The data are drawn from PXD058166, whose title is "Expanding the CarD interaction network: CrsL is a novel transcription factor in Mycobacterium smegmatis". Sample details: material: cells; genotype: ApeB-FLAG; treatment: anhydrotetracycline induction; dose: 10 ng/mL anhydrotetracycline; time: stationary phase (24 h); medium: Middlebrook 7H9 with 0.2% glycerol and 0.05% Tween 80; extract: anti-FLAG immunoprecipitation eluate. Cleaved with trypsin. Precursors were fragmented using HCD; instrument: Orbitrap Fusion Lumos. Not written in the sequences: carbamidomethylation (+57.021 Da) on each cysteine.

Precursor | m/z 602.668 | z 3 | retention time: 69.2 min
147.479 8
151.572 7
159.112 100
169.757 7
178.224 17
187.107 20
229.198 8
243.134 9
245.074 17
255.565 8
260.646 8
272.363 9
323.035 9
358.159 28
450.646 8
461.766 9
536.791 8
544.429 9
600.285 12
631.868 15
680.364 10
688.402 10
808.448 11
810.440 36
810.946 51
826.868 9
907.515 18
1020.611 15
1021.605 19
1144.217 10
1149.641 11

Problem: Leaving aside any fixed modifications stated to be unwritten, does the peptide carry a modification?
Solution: No reportable modification.

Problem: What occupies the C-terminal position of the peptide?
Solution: Lysine, written K.

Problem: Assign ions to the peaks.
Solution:
159.112	a(2)
187.107	b(2)
243.134	internal EL
245.074	internal DE
358.159	internal DEL
631.868	y(11) 2+
680.364	y(6)
688.402	y(12) 2+
808.448	y(7)
810.440	y(14) 2+
810.946	y(14) 2+ isotope
907.515	y(8)
1020.611	y(9)
1149.641	y(10)

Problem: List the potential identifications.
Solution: SVDELLEIVKLSDFAK
Assignment confidence: high, 99%
Close rivals: -

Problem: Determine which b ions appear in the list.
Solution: b2.